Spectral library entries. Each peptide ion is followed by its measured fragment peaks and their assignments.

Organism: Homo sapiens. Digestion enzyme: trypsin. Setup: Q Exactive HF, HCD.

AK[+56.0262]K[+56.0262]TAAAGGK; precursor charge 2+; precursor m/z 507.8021
-----
• 84.082, 33 <Imm-K-NH3>
• 84.379, 1
• 86.097, 3
• 126.092, 1
• 129.103, 8 <y1-H2O>
• 130.087, 1 <y1-NH3>
• 130.098, 2
• 140.107, 100
• 147.113, 4 <y1>
• 155.119, 1
• 157.134, 10
• 175.120, 4
• 185.129, 3
• 202.155, 3
• 204.135, 4 <y2>
• 211.145, 2
• 213.124, 8
• 217.295, 1
• 226.156, 6
• 228.171, 1 <a2>
• 230.150, 1
• 239.140, 10 <b2-NH3>
• 244.130, 1 <y3-NH3>
• 244.167, 6
• 254.150, 3
• 255.149, 1
• 256.166, 20 <b2>
• 256.196, 1
• 261.156, 12 <y3>
• 272.162, 5
• 273.193, 4
• 286.177, 2 <internal K[+56.0262]T>
• 332.194, 12 <y4>
• 339.204, 1 <internal K[+56.0262]TA-H2O>
• 343.208, 2
• 355.201, 1
• 357.213, 3 <internal K[+56.0262]TA>
• 369.251, 3 <internal K[+56.0262]K[+56.0262]>
• 373.209, 2
• 380.224, 3 <y8 2+>
• 397.247, 2
• 403.231, 9 <y5>
• 428.253, 2 <internal K[+56.0262]TAA>
• 440.289, 7 <b3>
• 463.280, 3 <y9-H2O 2+>
• 472.283, 17 <y9 2+>
• 474.269, 11 <y6>
• 481.281, 2
• 498.298, 1
• 498.801, 3 <parent-H2O 2+>
• 499.293, 4 <parent-NH3 2+>
• 541.340, 1 <b4>
• 557.310, 1 <y7-H2O>
• 575.316, 34 <y7>
• 584.353, 2
• 588.853, 2
• 589.363, 2
• 594.364, 1 <b5-H2O>
• 612.376, 1 <b5>
• 624.376, 1
• 641.375, 7
• 724.410, 1
• 741.429, 4 <y8-H2O>
• 742.422, 15
• 752.412, 2
• 753.404, 1
• 759.438, 44 <y8>
• 793.443, 1
• 829.456, 10
• 839.439, 1
-----
Confidence: good, 90%